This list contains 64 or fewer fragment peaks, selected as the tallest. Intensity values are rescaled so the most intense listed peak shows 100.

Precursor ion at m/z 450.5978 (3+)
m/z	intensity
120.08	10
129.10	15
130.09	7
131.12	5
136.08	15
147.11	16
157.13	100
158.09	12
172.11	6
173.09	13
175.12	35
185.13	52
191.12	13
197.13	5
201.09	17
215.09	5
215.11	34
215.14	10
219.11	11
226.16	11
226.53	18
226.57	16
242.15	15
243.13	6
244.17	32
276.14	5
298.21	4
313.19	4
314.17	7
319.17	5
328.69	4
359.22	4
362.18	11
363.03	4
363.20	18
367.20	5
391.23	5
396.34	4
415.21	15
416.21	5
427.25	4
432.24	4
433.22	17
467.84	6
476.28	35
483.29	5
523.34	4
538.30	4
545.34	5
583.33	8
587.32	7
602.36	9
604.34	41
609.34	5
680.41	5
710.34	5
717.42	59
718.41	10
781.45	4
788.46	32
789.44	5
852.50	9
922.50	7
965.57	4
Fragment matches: y1 +K at 147.11, y2 +P at 244.17, y6 at 680.41, y7 +T at 781.45, y7++ at 391.23, y8 +A at 852.50, y9 +I at 965.57, y9++ at 483.29, y11++ +AE at 583.33, b2 +AI at 185.13, y1-H2O at 129.10, y1-NH3 at 130.09, y2-H2O at 226.16, b4-H2O at 367.20, a2 at 157.13, int IAE at 314.17
Leading candidate: AIAEIATHSVLPK
P(correct): 0.99
Chemical formula: C61H104N16O18 | Theoretical neutral mass: 1348.7715 Da | Bonds covered: 7 of 12 | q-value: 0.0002 | Source protein: Carrier domain-containing protein (FOMPIDRAFT_142780, S8E041) | Location: 914-926 | Observed mass: 1348.772 Da | Residues whose order the peaks leave open: A1-I2, A3-E4, H8-L11

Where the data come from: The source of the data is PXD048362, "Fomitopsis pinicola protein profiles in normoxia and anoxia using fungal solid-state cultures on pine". This one is from Fomitopsis pinicola. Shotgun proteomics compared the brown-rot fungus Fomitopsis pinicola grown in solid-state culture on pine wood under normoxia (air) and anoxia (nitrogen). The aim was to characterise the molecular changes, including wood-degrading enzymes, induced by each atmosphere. Protein cleavage by trypsin. These spectra were measured on Orbitrap Exploris 480.